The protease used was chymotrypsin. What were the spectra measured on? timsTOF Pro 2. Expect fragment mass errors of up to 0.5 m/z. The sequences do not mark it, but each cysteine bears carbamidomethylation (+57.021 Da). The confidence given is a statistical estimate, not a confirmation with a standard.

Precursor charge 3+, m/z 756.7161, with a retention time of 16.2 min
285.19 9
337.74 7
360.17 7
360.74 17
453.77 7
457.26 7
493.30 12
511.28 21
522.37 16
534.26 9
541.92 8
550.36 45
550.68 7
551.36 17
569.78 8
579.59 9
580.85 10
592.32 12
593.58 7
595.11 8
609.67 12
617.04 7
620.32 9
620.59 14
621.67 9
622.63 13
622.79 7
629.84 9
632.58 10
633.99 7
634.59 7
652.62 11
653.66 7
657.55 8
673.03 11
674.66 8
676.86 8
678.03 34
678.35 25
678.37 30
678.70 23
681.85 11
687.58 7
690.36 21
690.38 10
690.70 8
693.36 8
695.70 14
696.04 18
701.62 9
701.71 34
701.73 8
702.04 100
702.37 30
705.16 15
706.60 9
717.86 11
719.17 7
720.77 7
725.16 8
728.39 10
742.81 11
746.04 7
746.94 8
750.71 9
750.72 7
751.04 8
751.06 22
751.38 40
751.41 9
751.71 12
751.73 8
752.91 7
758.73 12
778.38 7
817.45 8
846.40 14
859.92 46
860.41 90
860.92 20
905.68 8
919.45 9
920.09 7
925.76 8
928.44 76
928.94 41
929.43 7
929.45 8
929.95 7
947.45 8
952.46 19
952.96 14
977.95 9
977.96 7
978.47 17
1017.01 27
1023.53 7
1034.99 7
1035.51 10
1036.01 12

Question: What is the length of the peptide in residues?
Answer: Number of residues: 20.

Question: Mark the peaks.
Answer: 493.30 = y4 | 550.36 = b5 | 678.03 = b18^3 | 681.85 = b12^2 | 702.04 = b19^3 | 751.06 = prec-18^3 | 817.45 = y7-18 | 859.92 = y15^2 | 928.44 = y16^2 | 952.46 = b17^2 | 977.95 = y17^2

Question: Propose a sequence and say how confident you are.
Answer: SILVHPDKNQDDADRAQKAF [secure]

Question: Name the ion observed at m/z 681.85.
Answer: At m/z 681.85: b12^2, corresponding to the first 12 residues (SILVHPDKNQDD), charge 2+.